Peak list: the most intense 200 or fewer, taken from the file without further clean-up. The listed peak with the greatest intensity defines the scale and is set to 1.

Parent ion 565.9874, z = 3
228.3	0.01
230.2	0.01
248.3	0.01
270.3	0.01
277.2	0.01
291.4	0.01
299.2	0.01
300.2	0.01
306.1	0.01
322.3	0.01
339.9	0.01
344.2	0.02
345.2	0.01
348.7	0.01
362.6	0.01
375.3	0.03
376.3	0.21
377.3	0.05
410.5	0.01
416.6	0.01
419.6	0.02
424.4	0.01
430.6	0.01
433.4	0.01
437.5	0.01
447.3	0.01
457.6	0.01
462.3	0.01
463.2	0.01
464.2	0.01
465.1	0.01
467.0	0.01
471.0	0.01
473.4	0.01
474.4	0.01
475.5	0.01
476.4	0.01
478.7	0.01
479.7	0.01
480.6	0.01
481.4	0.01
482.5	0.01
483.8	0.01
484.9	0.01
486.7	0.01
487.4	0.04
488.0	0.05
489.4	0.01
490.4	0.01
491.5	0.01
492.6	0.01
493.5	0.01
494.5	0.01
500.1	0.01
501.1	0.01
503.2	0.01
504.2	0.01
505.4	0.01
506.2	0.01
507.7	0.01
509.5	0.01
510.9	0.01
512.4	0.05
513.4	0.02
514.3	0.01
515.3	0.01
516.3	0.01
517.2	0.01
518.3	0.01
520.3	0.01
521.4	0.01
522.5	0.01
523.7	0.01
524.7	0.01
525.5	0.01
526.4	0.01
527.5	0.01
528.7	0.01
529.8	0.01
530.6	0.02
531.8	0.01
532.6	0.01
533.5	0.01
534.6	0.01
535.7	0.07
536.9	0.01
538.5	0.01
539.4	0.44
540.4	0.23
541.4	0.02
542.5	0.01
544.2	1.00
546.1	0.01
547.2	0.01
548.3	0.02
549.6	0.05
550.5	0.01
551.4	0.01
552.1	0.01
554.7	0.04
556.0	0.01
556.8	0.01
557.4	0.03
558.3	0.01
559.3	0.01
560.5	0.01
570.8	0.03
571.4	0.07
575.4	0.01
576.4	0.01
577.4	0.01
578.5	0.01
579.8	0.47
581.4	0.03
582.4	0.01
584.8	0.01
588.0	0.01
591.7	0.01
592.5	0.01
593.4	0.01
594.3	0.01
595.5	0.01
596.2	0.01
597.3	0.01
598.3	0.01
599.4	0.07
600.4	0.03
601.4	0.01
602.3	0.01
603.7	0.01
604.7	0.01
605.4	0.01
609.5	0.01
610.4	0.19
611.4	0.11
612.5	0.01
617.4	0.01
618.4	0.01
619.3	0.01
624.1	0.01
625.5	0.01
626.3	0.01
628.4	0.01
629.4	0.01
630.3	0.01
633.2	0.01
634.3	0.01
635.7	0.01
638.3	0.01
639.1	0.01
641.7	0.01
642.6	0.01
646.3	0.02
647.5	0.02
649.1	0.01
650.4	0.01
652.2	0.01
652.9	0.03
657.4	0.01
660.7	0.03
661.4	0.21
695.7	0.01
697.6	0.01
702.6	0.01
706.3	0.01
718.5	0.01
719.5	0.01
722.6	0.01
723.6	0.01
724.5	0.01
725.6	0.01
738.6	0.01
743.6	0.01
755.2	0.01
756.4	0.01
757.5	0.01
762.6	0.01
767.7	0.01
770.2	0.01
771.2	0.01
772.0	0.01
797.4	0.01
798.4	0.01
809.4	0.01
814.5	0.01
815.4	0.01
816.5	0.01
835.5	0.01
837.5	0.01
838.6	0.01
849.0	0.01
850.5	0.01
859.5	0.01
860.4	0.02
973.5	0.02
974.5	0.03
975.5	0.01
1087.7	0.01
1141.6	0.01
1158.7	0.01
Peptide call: (tmt)-NPASPYNLAYK(tmt) 0.99
Mods: a TMT 6/10/11-plex tag on the N-terminus and a TMT 6/10/11-plex tag on K11
Molecular formula: C73[13C]8H124N16[15N]2O21
Precursor error: +0.4 ppm
Share of listed intensity explained: 60%
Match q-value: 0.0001
Protein match: Renin receptor (ATP6AP2, O75787)
Protein positions: 288-298
Organism: Homo sapiens
Precursor neutral mass: 1694.940 Da
Matched peaks:
  344.2 b1
  376.3 y1
  377.3 y1+i
  487.4 b7(2+)
  512.4 b3
  513.4 b3+i
  539.4 y2
  544.2 b8(2+)
  549.6 y7(2+)
  571.4 a4
  579.8 b9(2+)
  581.4 b4-H2O
  582.4 b4-H2O+i
  599.4 b4
  600.4 b4+i
  610.4 y3
  973.5 b7

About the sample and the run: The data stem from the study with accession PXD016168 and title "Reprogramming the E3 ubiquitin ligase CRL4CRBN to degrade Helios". Origin (species): Homo sapiens. Digested with trypsin. These are CID spectra acquired on Orbitrap Fusion Lumos. The fragment scans are low resolution (about ±0.5 m/z).